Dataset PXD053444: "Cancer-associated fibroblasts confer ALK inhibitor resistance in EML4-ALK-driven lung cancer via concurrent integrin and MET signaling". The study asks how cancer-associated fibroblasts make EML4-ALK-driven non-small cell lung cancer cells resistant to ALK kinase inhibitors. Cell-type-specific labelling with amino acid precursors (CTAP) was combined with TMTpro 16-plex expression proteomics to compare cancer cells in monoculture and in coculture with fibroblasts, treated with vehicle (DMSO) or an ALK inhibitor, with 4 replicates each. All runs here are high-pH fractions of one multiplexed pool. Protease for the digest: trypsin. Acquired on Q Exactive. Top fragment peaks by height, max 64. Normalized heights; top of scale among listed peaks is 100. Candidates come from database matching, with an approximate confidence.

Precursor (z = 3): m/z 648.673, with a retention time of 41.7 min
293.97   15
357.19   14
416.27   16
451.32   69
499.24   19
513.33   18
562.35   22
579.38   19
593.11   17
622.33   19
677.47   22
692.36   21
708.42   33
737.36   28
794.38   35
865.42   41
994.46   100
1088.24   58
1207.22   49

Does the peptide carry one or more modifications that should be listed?
Yes, specifically a TMTpro tag on the N-terminus and a TMTpro tag on K12.

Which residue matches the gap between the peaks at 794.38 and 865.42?
Peak-to-peak difference 71.04; matches alanine (A), residue mass 71.04.

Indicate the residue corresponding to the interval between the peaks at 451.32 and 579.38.
The two peaks differ by 128.06; this matches glutamine (Q), residue mass 128.06.

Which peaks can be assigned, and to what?
y1+	451.32
y2+	579.38
y3+	708.42
b3+	622.33
b4+	737.36
b5+	794.38
b6+	865.42
b7+	994.46
y2-NH3+	562.35

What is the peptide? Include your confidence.
(+304.21)-STEDGAELEEQK(+304.21)
Reliability: very strong
Could also be: -

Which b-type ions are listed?
b3, b4, b5, b6 and b7.

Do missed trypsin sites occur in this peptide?
No, none.

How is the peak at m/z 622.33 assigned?
The peak at m/z 622.33 comes from b3+, that is, the first 3 residues (STE), charge 1+.